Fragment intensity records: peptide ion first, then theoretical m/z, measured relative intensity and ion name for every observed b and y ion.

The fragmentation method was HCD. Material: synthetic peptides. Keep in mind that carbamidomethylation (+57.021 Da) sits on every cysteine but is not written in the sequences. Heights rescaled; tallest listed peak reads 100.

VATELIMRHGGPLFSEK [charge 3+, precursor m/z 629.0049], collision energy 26
<peaks>
mz:147.11 i:7 assignment:y1
mz:171.11 i:31 assignment:b2
mz:272.16 i:8 assignment:b3
mz:276.16 i:1 assignment:y2
mz:363.19 i:3 assignment:y3
mz:401.20 i:1 assignment:b4
mz:457.76 i:1 assignment:b8++
mz:486.25 i:2 assignment:y9++
mz:510.26 i:2 assignment:y4
mz:514.29 i:4 assignment:b5
mz:526.29 i:4 assignment:b9++
mz:554.80 i:1 assignment:b10++
mz:564.30 i:4 assignment:y10++
mz:583.31 i:2 assignment:b11++
mz:623.34 i:60 assignment:y5
mz:629.82 i:55 assignment:y11++
mz:686.36 i:30 assignment:y12++
mz:720.39 i:2 assignment:y6
mz:742.91 i:34 assignment:y13++
mz:777.41 i:4 assignment:y7
mz:807.43 i:33 assignment:y14++
mz:834.44 i:6 assignment:y8
mz:857.95 i:100 assignment:y15++
mz:869.95 i:6 assignment:b16++
mz:893.47 i:45 assignment:y16++
mz:971.49 i:4 assignment:y9
</peaks>

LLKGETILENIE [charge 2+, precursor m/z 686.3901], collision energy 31
<peaks>
mz:148.06 i:50 assignment:y1
mz:227.18 i:22 assignment:b2
mz:261.14 i:70 assignment:y2
mz:375.19 i:15 assignment:y3
mz:378.24 i:3 assignment:b7++
mz:412.29 i:5 assignment:b4
mz:434.78 i:14 assignment:b8++
mz:499.30 i:29 assignment:b9++
mz:504.23 i:7 assignment:y4
mz:541.33 i:20 assignment:b5
mz:556.32 i:34 assignment:b10++
mz:612.86 i:20 assignment:b11++
mz:617.31 i:6 assignment:y5
mz:642.38 i:42 assignment:b6
mz:755.47 i:78 assignment:b7
mz:868.55 i:45 assignment:b8
mz:997.59 i:47 assignment:b9
mz:1111.64 i:100 assignment:b10
mz:1145.60 i:8 assignment:y10
mz:1224.72 i:6 assignment:b11
</peaks>

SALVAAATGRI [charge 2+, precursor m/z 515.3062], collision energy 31
<peaks>
mz:132.10 i:1 assignment:y1
mz:159.08 i:12 assignment:b2
mz:272.16 i:61 assignment:b3
mz:345.22 i:8 assignment:y3
mz:371.23 i:14 assignment:b4
mz:379.73 i:2 assignment:y8++
mz:442.27 i:5 assignment:b5
mz:446.27 i:13 assignment:y4
mz:513.30 i:3 assignment:b6
mz:517.31 i:26 assignment:y5
mz:588.35 i:47 assignment:y6
mz:659.38 i:100 assignment:y7
mz:758.45 i:35 assignment:y8
mz:871.54 i:6 assignment:y9
mz:898.51 i:1 assignment:b10
</peaks>

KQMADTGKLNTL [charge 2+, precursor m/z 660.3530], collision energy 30
<peaks>
mz:132.10 i:34 assignment:y1
mz:233.15 i:48 assignment:y2
mz:257.16 i:42 assignment:b2
mz:347.19 i:18 assignment:y3
mz:388.20 i:44 assignment:b3
mz:459.24 i:34 assignment:b4
mz:544.28 i:48 assignment:b10++
mz:574.27 i:44 assignment:b5
mz:594.81 i:46 assignment:b11++
mz:645.39 i:38 assignment:y6
mz:675.31 i:18 assignment:b6
mz:732.33 i:28 assignment:b7
mz:860.43 i:38 assignment:b8
mz:861.47 i:44 assignment:y8
mz:932.50 i:76 assignment:y9
mz:973.51 i:44 assignment:b9
mz:1063.55 i:100 assignment:y10
mz:1087.56 i:14 assignment:b10
mz:1191.60 i:30 assignment:y11
</peaks>

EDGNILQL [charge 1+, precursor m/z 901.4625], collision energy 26
<peaks>
mz:260.16 i:23 assignment:y2
mz:373.24 i:30 assignment:y3
mz:416.14 i:51 assignment:b4
mz:486.33 i:6 assignment:y4
mz:529.23 i:100 assignment:b5
mz:642.31 i:71 assignment:b6
mz:657.39 i:2 assignment:y6
mz:770.37 i:53 assignment:b7
</peaks>

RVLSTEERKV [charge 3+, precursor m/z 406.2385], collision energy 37
<peaks>
mz:118.09 i:12 assignment:y1
mz:256.18 i:100 assignment:b2
mz:369.26 i:65 assignment:b3
mz:402.28 i:31 assignment:y3
mz:456.29 i:35 assignment:b4
mz:531.32 i:77 assignment:y4
mz:557.34 i:20 assignment:b5
mz:660.37 i:69 assignment:y5
mz:686.38 i:17 assignment:b6
mz:761.42 i:24 assignment:y6
</peaks>

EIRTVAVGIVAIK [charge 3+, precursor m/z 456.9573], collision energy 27
<peaks>
mz:147.11 i:15 assignment:y1
mz:260.20 i:14 assignment:y2
mz:272.20 i:2 assignment:y5++
mz:300.18 i:3 assignment:b5++
mz:331.23 i:21 assignment:y3
mz:335.70 i:5 assignment:b6++
mz:350.24 i:5 assignment:y7++
mz:430.30 i:40 assignment:y4
mz:470.28 i:4 assignment:b9++
mz:500.28 i:5 assignment:b4
mz:543.39 i:12 assignment:y5
mz:599.35 i:19 assignment:b5
mz:600.41 i:100 assignment:y6
mz:670.39 i:73 assignment:b6
mz:699.48 i:28 assignment:y7
mz:769.46 i:9 assignment:b7
mz:770.51 i:12 assignment:y8
mz:826.48 i:14 assignment:b8
mz:939.56 i:4 assignment:b9
</peaks>

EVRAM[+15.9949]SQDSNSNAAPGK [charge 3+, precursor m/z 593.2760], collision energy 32
<peaks>
mz:147.11 i:5 assignment:y1
mz:204.13 i:11 assignment:y2
mz:229.12 i:2 assignment:b2
mz:301.19 i:100 assignment:y3
mz:372.22 i:17 assignment:y4
mz:385.22 i:4 assignment:b3
mz:409.69 i:1 assignment:b7++
mz:443.26 i:10 assignment:y5
mz:456.26 i:2 assignment:b4
mz:467.21 i:4 assignment:b8++
mz:510.72 i:2 assignment:b9++
mz:557.30 i:13 assignment:y6
mz:567.75 i:1 assignment:b10++
mz:603.29 i:14 assignment:b5
mz:611.26 i:4 assignment:b11++
mz:644.34 i:20 assignment:y7
mz:668.28 i:2 assignment:b12++
mz:690.32 i:8 assignment:b6
mz:703.80 i:13 assignment:b13++
mz:758.38 i:14 assignment:y8
mz:775.35 i:3 assignment:y15++
mz:818.38 i:8 assignment:b7
mz:845.41 i:11 assignment:y9
mz:933.41 i:8 assignment:b8
mz:960.44 i:14 assignment:y10
mz:1020.44 i:4 assignment:b9
mz:1134.48 i:2 assignment:b10
</peaks>

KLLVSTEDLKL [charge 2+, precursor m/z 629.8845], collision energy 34
<peaks>
mz:242.19 i:71 assignment:b2
mz:260.20 i:100 assignment:y2
mz:355.27 i:38 assignment:b3
mz:373.28 i:48 assignment:y3
mz:454.34 i:43 assignment:b4
mz:488.31 i:10 assignment:y4
mz:541.37 i:10 assignment:b5
mz:617.35 i:5 assignment:y5
mz:718.40 i:10 assignment:y6
mz:771.46 i:5 assignment:b7
mz:805.43 i:38 assignment:y7
mz:886.49 i:67 assignment:b8
mz:904.50 i:33 assignment:y8
mz:999.57 i:38 assignment:b9
mz:1017.58 i:48 assignment:y9
mz:1130.67 i:24 assignment:y10
</peaks>